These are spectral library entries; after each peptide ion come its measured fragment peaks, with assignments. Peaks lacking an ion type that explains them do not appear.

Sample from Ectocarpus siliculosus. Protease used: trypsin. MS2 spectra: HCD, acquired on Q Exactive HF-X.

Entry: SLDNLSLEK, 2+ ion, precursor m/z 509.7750
<pre>
84.045:0.04 = Imm-E-H2O
84.081:0.07 = Imm-K-NH3
86.097:0.35 = Imm-L/I
87.056:0.04 = Imm-N
102.055:0.04 = Imm-E
129.103:0.16 = y1-H2O
130.087:0.06 = y1-NH3
147.113:0.11 = y1
173.129:1.00 = a2
201.124:0.20 = b2
230.077:0.05 = int(DN)
258.145:0.04 = y2-H2O
276.155:0.06 = y2
316.148:0.03 = b3
343.161:0.04 = int(LDN)
389.239:0.05 = y3
412.180:0.04 = b4-H2O
430.191:0.03 = b4
476.272:0.10 = y4
589.358:0.04 = y5
703.398:0.07 = y6
818.425:0.25 = y7
</pre>
Reliability: almost certain

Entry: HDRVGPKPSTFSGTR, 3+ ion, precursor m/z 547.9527
<pre>
175.119:0.24 = y1
226.155:0.12 = int(PK)
253.094:0.12 = b2
395.720:1.00 = b7(2+)
420.217:0.28 = y4
426.714:0.45 = y8(2+)
444.247:0.19 = b8(2+)
541.948:0.20 = p-H2O(3+)
542.282:0.33 = p-NH3(3+)
565.286:0.14 = b5
567.290:0.27 = y5
668.335:0.36 = y6
752.895:0.20 = y14(2+)
755.370:0.58 = y7
790.431:0.62 = b7
834.406:0.13 = y8-H2O
852.422:0.87 = y8
</pre>
Reliability: almost certain

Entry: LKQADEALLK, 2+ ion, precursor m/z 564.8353
<pre>
84.082:0.14 = Imm-K-NH3
86.097:0.17 = Imm-L/I
101.072:0.04 = Imm-Q
129.103:1.00 = y1-H2O
130.087:0.06 = y1-NH3
147.113:0.12 = y1
242.187:0.14 = b2
260.198:0.06 = y2
370.245:0.07 = b3
444.322:0.03 = y4
508.295:0.16 = y9(2+)
556.328:0.03 = p-NH3(2+)
573.364:0.04 = y5
688.393:0.04 = y6
759.427:0.12 = y7
869.480:0.06 = b8
870.462:0.11 = y8-NH3
887.485:0.21 = y8
</pre>
Reliability: almost certain

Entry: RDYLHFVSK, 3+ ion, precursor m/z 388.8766
<pre>
84.081:0.60 = Imm-K-NH3
86.097:0.56 = Imm-L/I
110.072:0.97 = Imm-H
120.081:0.55 = Imm-F
129.103:1.00 = y1-H2O
130.086:0.24 = y1-NH3
136.076:0.20 = Imm-Y
147.113:0.29 = y1
234.145:0.28 = y2
272.136:0.13 = b2
343.174:0.55 = b5(2+)
416.708:0.23 = b6(2+)
435.199:0.20 = b3
480.282:0.14 = y4
520.287:0.18 = a4
548.283:0.43 = b4
685.341:0.16 = b5
</pre>
Reliability: almost certain

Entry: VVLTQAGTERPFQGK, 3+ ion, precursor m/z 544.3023
<pre>
120.081:0.04 = Imm-F
129.102:0.15 = y1-H2O
147.113:0.06 = y1
171.149:1.00 = a2
185.165:0.07 = int(VL-CO)
187.144:0.10 = int(LT-CO)
197.129:0.07 = int(LT-H2O)
199.144:0.51 = b2
200.103:0.04 = int(QA)
204.134:0.13 = y2
212.104:0.04 = int(TQ-H2O)
213.159:0.04 = int(VL)
215.139:0.09 = int(LT)
230.113:0.17 = int(TQ)
301.152:0.04 = int(TQA)
325.187:0.11 = int(LTQ-H2O)
343.197:0.04 = int(LTQ)
510.266:0.06 = y9(2+)
576.314:0.07 = y5
600.809:0.13 = y11-H2O(2+)
601.304:0.26 = y11-NH3(2+)
609.815:0.18 = y11(2+)
660.339:0.41 = y12(2+)
707.874:0.09 = y13-H2O(2+)
716.881:0.41 = y13(2+)
732.415:0.05 = y6
766.417:0.06 = y14(2+)
861.455:0.04 = y7
962.497:0.06 = y8
1019.527:0.26 = y9
1073.546:0.04 = y10-NH3
1090.563:0.29 = y10
1218.624:0.07 = y11
</pre>
Reliability: almost certain